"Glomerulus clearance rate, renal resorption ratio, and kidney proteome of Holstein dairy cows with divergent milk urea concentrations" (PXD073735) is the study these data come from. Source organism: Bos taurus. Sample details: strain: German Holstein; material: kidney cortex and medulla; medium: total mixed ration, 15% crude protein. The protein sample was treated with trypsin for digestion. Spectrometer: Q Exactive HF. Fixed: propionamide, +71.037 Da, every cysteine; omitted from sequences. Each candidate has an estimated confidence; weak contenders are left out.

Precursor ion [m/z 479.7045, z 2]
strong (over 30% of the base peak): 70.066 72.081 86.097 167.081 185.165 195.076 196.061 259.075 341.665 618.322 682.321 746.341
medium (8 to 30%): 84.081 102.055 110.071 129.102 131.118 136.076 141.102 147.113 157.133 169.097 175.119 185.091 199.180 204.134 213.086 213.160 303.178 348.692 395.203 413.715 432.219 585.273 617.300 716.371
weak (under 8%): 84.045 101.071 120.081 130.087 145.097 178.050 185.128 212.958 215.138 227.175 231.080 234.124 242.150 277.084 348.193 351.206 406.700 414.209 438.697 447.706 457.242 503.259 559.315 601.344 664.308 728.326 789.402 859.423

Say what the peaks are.
70.066	P immonium
84.045	E-18 immonium
84.081	K-17 immonium
102.055	a1
120.081	F immonium
129.102	y1-18
130.087	y1-17
147.113	y1
204.134	y2
213.086	b2-64
259.075	b2-18
277.084	b2
341.665	y6^2+
351.206	y3
447.706	precursor-64^2+
585.273	y5
618.322	y6-64
664.308	y6-18
682.321	y6

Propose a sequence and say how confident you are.
EM(ox)PSM(ox)FGK - 99%
Probable co-eluting peptide: VLENAEGAR, charge 2, m/z 479.75; its peaks: y1 175.119, b2 213.160, y3 303.178, y4 432.219, y5 503.259, y6 617.300, y7 746.341, y8 859.423